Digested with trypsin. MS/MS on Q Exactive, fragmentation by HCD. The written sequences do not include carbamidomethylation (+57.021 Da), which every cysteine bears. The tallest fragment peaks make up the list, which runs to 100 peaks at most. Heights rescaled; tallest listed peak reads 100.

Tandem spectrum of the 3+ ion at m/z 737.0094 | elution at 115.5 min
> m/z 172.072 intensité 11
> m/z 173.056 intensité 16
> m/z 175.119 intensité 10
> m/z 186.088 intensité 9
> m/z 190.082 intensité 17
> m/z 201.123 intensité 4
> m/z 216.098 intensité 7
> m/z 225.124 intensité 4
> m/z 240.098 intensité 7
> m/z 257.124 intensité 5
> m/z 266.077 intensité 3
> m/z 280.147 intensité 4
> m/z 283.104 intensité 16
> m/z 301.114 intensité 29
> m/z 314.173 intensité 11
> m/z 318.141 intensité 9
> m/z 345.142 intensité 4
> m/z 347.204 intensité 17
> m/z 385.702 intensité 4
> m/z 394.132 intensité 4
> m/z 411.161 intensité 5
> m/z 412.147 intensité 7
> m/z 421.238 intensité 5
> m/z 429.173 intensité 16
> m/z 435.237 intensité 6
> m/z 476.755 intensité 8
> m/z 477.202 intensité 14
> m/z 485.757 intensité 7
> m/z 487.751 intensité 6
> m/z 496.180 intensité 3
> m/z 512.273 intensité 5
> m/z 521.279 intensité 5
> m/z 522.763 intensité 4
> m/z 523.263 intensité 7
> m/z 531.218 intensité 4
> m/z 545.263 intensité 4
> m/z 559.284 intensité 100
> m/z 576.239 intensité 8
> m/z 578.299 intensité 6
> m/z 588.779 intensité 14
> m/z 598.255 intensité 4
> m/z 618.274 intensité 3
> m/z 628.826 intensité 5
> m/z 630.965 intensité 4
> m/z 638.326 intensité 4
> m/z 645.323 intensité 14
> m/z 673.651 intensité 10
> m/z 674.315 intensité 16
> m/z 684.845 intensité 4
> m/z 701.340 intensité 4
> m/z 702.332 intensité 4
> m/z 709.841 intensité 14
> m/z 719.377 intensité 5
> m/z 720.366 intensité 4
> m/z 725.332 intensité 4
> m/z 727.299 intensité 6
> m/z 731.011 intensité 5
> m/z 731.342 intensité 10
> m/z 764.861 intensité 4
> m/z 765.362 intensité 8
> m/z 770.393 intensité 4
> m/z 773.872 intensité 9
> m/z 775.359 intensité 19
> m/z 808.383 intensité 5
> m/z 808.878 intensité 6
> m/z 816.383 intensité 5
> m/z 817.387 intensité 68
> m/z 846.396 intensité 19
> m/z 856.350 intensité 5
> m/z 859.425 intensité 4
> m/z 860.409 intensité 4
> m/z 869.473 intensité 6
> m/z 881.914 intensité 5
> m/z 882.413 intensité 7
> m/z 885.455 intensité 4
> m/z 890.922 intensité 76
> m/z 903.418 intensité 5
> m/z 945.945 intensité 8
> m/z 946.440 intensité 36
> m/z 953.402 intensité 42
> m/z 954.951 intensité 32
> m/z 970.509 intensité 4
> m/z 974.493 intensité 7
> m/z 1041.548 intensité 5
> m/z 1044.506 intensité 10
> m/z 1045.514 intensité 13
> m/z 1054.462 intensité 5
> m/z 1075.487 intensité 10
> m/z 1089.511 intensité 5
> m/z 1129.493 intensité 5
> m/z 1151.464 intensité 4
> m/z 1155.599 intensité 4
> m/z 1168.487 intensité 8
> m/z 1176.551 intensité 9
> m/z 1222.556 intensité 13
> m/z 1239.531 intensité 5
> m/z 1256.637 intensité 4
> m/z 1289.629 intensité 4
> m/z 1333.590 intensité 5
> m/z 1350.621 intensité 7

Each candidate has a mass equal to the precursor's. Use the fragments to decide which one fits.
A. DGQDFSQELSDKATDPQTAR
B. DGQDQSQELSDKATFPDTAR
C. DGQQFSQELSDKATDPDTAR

Option: C; peptide: DGQQFSQELSDKATDPDTAR.

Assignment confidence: very strong, 99%
Matched peaks: 175.12 = y1; 347.20 = y3; 559.28 = y5; 280.15 = y5 2+; 674.32 = y6; 775.36 = y7; 846.40 = y8; 974.49 = y9; 487.75 = y9 2+; 1089.51 = y10; 545.26 = y10 2+; 1176.55 = y11; 588.78 = y11 2+; 1289.63 = y12; 645.32 = y12 2+; 709.84 = y13 2+; 773.87 = y14 2+; 817.39 = y15 2+; 890.92 = y16 2+; 954.95 = y17 2+; 173.06 = b2; 301.11 = b3; 429.17 = b4; 576.24 = b5; 764.86 = y14-H2O 2+; 765.36 = y14-NH3 2+; 808.38 = y15-H2O 2+; 808.88 = y15-NH3 2+; 881.91 = y16-H2O 2+; 882.41 = y16-NH3 2+; 945.95 = y17-H2O 2+; 946.44 = y17-NH3 2+; 283.10 = b3-H2O; 411.16 = b4-H2O; 412.15 = b4-NH3; 186.09 = internal GQ; 201.12 = internal LS; 216.10 = internal SQ; 257.12 = internal QQ; 345.14 = internal SQE